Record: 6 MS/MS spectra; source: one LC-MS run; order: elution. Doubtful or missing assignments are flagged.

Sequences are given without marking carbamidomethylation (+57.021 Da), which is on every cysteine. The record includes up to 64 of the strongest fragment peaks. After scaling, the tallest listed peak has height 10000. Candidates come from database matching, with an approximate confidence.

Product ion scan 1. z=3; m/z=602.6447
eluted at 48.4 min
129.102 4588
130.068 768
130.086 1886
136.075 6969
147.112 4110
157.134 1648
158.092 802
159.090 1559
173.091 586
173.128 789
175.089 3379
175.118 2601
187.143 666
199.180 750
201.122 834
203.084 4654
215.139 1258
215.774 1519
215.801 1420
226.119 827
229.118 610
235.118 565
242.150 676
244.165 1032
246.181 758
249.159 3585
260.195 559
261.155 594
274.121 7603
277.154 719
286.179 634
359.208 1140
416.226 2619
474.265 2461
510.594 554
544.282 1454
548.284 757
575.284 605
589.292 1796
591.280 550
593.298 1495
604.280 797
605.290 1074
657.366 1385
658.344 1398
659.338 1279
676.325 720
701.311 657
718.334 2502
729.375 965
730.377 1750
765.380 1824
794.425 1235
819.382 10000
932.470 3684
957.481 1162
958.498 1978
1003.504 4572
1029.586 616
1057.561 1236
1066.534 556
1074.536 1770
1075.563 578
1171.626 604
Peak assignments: 175.12 is y1 +R, 416.23 is y4 +PSG, 544.28 is y5 +Q, 657.37 is y6 +I, 794.43 is y7 +H, 957.48 is y8 +Y, 1171.63 is y10 +TI, 765.38 is y13^2 +DN(deam)K, 510.59 is y13^3, 277.15 is b2 +YL, 575.28 is b9^2, 158.09 is y1-NH3, 718.33 is b6-H2O, 249.16 is a2, 136.08 is immonium Y
Peptide candidates:
1) YLDN(deam)KTIYHIQPSGR (prob. 90%)

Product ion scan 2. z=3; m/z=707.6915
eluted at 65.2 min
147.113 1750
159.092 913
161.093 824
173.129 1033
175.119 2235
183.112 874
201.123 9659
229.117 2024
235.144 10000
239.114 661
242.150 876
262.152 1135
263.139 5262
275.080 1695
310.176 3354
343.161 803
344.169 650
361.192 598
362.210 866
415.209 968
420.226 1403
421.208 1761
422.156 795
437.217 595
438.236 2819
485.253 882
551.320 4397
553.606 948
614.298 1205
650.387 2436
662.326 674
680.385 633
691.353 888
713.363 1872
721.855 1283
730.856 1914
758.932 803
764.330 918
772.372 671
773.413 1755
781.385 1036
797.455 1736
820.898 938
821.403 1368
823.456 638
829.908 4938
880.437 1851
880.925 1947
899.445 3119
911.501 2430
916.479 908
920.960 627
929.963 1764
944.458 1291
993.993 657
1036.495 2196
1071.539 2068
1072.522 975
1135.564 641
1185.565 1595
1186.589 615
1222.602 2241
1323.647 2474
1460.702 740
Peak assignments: no ion series assigned
Peptide candidates: unidentified

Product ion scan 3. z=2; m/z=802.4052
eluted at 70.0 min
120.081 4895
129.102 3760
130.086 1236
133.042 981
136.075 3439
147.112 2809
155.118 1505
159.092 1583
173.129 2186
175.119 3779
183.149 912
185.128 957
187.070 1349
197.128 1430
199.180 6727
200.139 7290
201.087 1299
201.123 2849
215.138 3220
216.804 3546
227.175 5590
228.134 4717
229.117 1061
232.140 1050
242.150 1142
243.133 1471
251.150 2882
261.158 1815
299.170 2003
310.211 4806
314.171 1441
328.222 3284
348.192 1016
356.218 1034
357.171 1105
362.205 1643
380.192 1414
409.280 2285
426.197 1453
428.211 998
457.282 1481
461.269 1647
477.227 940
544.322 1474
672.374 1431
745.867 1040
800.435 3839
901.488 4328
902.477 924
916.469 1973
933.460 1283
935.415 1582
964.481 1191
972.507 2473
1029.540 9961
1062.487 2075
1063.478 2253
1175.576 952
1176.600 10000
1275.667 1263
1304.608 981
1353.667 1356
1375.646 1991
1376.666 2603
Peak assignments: 147.11 is y1 +K, 261.16 is y2 +N, 362.21 is y3 +T, 461.27 is y4 +V, 933.46 is y8, 1062.49 is y9 +E, 1175.58 is y10 +L, 1304.61 is y11 +E, 1375.65 is y12 +A, 228.13 is b2 +NI, 299.17 is b3 +A, 428.21 is b4 +E, 129.10 is y1-H2O, 130.09 is y1-NH3, 200.14 is a2, 314.17 is int(IAE)
Peptide candidates:
1) NIAELEDLEDVTNK isolated at M+1 (prob. 90%)

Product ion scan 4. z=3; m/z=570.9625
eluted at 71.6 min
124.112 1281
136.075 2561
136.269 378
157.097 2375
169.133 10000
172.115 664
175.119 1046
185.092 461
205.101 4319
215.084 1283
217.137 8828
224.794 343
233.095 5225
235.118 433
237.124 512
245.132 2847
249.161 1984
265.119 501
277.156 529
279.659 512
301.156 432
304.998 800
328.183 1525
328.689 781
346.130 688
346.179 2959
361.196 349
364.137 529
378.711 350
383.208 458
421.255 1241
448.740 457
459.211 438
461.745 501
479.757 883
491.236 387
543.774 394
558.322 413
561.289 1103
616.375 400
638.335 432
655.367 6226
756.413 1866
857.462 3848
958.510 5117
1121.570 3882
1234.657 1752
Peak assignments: no ion series assigned
Peptide candidates: unknown

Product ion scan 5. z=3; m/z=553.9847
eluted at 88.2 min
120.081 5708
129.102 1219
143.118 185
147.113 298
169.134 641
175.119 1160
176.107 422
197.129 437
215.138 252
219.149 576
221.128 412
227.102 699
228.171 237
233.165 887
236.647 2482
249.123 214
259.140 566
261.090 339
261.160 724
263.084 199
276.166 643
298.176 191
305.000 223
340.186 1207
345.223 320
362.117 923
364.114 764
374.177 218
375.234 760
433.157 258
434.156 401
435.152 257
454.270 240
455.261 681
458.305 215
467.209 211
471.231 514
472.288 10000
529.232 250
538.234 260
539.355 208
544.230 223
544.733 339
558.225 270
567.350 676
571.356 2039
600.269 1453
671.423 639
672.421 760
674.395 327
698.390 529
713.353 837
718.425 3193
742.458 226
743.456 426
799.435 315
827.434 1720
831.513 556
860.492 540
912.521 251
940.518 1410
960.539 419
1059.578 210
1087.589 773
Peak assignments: 175.12 is y1 +R, 276.17 is y2 +T, 375.23 is y3 +V, 472.29 is y4 +P, 236.65 is y4^2, 571.36 is y5 +V, 718.43 is y6 +F, 831.51 is y7 +I, 228.17 is b2 +KV, 454.27 is b4 +PE, 567.35 is b5 +L, 698.39 is b6 +M, 827.43 is b7 +E, 940.52 is b8 +I, 1087.59 is b9 +F, 259.14 is y2-NH3, 455.26 is y4-NH3, 539.36 is a5, 799.44 is a7, 912.52 is a8, 169.13 is int(VP-CO), 197.13 is int(VP), 227.10 is int(PE), 233.17 is int(IF-CO), 261.09 is int(ME), 261.16 is int(IF), 298.18 is int(PVT), 340.19 is int(PEL), 374.18 is int(ELM), 471.23 is int(PELM), 600.27 is int(PELME), 713.35 is int(PELMEI), 120.08 is immonium F
Peptide candidates:
1) KVPELMEIFVPVTR isolated at M+2 (prob. 99%)

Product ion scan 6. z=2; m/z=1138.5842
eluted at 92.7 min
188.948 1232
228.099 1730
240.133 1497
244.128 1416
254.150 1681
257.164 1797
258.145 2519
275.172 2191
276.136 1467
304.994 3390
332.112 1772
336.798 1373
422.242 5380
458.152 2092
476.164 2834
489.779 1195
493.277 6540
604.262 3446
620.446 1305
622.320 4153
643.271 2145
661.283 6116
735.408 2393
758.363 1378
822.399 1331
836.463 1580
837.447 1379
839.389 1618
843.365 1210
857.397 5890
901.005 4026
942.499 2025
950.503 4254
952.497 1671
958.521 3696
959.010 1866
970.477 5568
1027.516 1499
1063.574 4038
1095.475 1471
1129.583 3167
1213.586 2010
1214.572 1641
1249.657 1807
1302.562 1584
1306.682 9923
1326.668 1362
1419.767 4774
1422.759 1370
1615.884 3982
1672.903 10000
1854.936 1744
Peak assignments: no ion series assigned
Peptide candidates: unidentified

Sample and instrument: Digestion protease: trypsin. Instrument: Q Exactive HF-X, HCD.